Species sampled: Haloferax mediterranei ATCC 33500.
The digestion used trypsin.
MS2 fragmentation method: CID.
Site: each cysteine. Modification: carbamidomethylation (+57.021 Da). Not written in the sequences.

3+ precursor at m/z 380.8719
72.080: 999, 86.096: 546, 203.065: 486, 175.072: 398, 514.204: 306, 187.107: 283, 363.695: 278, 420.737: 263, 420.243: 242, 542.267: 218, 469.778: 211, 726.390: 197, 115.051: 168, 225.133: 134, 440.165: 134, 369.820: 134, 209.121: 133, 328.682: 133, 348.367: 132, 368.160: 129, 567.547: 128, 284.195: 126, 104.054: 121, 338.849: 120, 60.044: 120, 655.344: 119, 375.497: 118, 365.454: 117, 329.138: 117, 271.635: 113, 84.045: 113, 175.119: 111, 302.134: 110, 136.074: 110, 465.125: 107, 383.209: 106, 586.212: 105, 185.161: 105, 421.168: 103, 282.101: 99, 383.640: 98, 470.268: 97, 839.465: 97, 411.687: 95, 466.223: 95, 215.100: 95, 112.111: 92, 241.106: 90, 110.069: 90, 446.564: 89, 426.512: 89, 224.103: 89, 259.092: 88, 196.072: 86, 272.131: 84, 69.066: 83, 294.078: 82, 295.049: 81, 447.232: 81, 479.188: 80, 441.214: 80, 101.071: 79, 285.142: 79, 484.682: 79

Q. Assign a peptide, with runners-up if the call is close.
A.
* SDVLAITEHR (99%)

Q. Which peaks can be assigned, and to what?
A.
60.044  a1
72.080  imm V
84.045  imm E-H2O
86.096  imm L/I
110.069  imm H
175.072  a2
175.119  y1
187.107  int DV-CO
203.065  b2
215.100  int DV
271.635  y4(2+)
284.195  int VLA
302.134  b3
363.695  y6(2+)
420.243  y7(2+)
441.214  y3
469.778  y8(2+)
542.267  y4
655.344  y5
726.390  y6
839.465  y7

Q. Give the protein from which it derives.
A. Electron transfer flavoprotein alpha-subunit (etfA, I3R1B9), residues 2 to 11.

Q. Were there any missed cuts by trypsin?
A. Zero missed sites.